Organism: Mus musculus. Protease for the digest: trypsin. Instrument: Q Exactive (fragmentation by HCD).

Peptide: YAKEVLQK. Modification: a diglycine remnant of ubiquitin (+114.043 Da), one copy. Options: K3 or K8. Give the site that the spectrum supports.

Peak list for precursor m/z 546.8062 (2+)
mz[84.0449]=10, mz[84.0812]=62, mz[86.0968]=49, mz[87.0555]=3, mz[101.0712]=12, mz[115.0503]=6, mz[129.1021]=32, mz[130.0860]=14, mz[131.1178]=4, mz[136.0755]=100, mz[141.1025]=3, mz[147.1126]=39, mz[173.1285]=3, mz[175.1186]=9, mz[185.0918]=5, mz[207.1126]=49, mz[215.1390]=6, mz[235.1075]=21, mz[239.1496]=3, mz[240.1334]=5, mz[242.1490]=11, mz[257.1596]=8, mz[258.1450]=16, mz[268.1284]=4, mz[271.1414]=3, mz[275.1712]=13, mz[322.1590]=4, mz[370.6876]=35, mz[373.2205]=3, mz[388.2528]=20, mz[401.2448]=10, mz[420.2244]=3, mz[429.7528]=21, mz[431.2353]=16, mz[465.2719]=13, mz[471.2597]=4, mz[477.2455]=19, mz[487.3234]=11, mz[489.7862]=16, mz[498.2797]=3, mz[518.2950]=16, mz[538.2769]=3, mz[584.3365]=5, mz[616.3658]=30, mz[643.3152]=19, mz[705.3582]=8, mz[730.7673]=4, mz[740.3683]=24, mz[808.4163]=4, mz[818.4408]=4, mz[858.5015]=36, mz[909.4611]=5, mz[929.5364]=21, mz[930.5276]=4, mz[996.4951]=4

Modification site K3, peptide YAK(+114.04)EVLQK. What is seen for y1 at 147.1126, y3 at 388.2528 and y5 at 616.3658 fits K3 and does not fit K8.

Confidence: confident, 99%
Peak labels: [(84.0449, "E-18 immonium"), (84.0812, "K-17 immonium"), (86.0968, "L/I immonium"), (101.0712, "Q immonium"), (129.1021, "y1-18"), (130.0860, "y1-17"), (136.0755, "Y immonium"), (147.1126, "y1"), (207.1126, "a2"), (235.1075, "b2"), (242.1490, "internal LQ"), (257.1596, "y2-18"), (258.1450, "y2-17"), (275.1712, "y2"), (388.2528, "y3"), (429.7528, "y6^2+"), (465.2719, "y7^2+"), (477.2455, "b3"), (487.3234, "y4"), (584.3365, "internal K(+114.04)EVL"), (616.3658, "y5"), (705.3582, "b5"), (818.4408, "b6"), (858.5015, "y6"), (929.5364, "y7")]